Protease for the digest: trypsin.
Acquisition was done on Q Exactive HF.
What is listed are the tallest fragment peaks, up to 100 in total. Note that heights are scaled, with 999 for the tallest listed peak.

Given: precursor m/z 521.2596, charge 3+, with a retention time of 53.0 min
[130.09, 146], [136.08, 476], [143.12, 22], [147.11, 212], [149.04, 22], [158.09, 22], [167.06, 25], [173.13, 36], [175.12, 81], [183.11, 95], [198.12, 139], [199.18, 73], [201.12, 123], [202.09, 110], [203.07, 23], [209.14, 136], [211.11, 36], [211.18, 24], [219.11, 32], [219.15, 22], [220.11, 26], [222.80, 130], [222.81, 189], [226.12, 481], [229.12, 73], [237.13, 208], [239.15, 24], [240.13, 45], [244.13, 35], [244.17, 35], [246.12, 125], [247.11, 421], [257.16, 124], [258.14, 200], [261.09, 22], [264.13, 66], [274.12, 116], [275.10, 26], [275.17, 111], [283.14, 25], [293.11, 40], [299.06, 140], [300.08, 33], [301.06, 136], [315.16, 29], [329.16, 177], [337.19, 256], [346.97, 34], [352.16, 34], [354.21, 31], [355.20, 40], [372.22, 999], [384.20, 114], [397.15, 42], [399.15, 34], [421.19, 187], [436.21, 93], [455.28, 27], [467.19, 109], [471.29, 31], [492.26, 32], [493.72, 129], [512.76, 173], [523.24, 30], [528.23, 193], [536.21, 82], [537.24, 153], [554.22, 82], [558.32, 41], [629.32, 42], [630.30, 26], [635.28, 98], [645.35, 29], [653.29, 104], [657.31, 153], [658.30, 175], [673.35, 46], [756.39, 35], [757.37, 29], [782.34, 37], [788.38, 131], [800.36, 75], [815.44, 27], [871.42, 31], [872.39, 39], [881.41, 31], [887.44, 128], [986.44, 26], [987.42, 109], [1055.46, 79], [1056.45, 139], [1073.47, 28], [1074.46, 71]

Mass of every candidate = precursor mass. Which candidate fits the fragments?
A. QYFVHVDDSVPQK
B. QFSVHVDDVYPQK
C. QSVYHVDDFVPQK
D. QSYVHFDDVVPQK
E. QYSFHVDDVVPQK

Answer: A
Compare the matched b and y ions: 9 for A, 3 for B, 5 for C, 4 for D and 4 for E.

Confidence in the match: 99%
What each peak is: 147.11 (y1), 275.17 (y2), 372.22 (y3), 471.29 (y4), 558.32 (y5), 673.35 (y6), 788.38 (y7), 887.44 (y8), 512.76 (y9++), 130.09 (y1-NH3), 257.16 (y2-H2O), 258.14 (y2-NH3), 354.21 (y3-H2O), 355.20 (y3-NH3), 274.12 (b2-H2O), 275.10 (b2-NH3), 421.19 (b3-H2O), 657.31 (b5-H2O), 658.30 (b5-NH3), 329.16 (b5-H2O++), 756.39 (b6-H2O), 757.37 (b6-NH3), 871.42 (b7-H2O), 872.39 (b7-NH3), 436.21 (b7-H2O++), 986.44 (b8-H2O), 987.42 (b8-NH3), 493.72 (b8-H2O++), 1073.47 (b9-H2O), 1074.46 (b9-NH3), 537.24 (b9-H2O++), 264.13 (a2), 198.12 (PQ-CO internal), 203.07 (DS internal), 209.14 (VH-CO internal), 226.12 (PQ internal), 237.13 (VH internal), 352.16 (HVD internal), 384.20 (FVH internal), 467.19 (HVDD internal), 136.08 (Y immonium)